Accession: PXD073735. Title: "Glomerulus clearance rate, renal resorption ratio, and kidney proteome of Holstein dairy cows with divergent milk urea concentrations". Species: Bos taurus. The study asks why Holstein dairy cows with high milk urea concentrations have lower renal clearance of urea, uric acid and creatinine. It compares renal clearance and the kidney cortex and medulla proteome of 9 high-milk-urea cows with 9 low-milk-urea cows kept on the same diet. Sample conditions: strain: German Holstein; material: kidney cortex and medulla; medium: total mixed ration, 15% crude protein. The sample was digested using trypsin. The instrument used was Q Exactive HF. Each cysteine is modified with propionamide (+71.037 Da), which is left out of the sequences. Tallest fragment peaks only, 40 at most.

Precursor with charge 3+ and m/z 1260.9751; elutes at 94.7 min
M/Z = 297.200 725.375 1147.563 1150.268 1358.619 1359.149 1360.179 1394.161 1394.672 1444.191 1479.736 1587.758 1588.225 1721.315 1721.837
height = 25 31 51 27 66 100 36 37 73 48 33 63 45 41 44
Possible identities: no confident match